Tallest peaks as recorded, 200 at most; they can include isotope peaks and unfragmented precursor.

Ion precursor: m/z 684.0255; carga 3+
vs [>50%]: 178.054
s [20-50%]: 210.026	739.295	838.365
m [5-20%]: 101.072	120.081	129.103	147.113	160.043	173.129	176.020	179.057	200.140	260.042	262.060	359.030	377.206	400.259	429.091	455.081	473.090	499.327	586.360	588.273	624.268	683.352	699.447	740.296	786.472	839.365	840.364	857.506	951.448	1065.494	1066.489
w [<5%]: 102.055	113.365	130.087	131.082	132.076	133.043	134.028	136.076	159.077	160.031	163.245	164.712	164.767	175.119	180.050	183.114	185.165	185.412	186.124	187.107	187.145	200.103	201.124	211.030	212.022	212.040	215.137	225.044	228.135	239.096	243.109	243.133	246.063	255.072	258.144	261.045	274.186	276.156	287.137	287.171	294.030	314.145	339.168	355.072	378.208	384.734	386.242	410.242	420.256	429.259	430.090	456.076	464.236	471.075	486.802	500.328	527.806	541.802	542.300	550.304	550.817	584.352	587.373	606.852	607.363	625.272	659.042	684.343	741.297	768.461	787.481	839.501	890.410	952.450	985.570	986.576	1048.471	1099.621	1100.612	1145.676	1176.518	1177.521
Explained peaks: 147.113: y1, 276.156: y2, 377.206: y3, 464.236: y4, 624.268: y5, 739.295: y6, 838.365: y7, 951.448: y8, 1065.494: y9, 159.077: b2, 287.171: b3, 400.259: b4, 499.327: b5, 586.360: b6, 699.447: b7, 786.472: b8, 857.506: b9, 429.259: b9(2+), 985.570: b10, 1099.621: b11, 550.304: b11(2+), 606.852: b12(2+), 129.103: y1-H2O, 130.087: y1-NH3, 258.144: y2-H2O, 1048.471: y9-NH3, 1176.518: y10-NH3, 588.273: y10-H2O(2+), 768.461: b8-H2O, 384.734: b8-H2O(2+), 839.501: b9-H2O, 420.256: b9-H2O(2+), 541.802: b11-NH3(2+), 131.082: a2, 173.129: int SL-CO, 183.114: int SL-H2O, 186.124: int GK, 187.107: int VS, 200.103: int AQ, 200.140: int NL-CO, 201.124: int SL, 228.135: int NL, 243.109: int QN, 287.137: int SAQ, 314.145: int AQN, 101.072: immonium Q, 102.055: immonium E, 133.043: immonium C(cam), 378.208: y3 isotope, 500.328: b5 isotope, 542.300: b11-NH3(2+) isotope, 625.272: y5 isotope, 740.296: y6 isotope, 741.297: y6 2nd isotope, 787.481: b8 isotope, 839.365: y7 isotope, 840.364: y7 2nd isotope, 952.450: y8 isotope, 986.576: b10 isotope, 1066.489: y9 isotope, 1177.521: y10-NH3 isotope
Top hit: TGKLVSLSAQNLVDC[Carbamidomethyl]STEK
Assignment confidence: confident
Elemental formula: C85H148N24O32S | Theoretical neutral mass: 2049.0412 Da | From protein: Cathepsin S (CTSS, P25774) | Measured neutral mass: 2049.055 Da

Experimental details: Organism(s): Homo sapiens. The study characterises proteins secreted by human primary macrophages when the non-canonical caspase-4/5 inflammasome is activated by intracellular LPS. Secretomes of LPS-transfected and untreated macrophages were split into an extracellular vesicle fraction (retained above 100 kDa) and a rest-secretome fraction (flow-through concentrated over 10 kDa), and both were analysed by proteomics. Experimental condition: material: macrophage secretome; strain: primary macrophages; method: LC-MS/MS, Q Exactive. For digestion, trypsin was used. The data were collected using HCD fragmentation.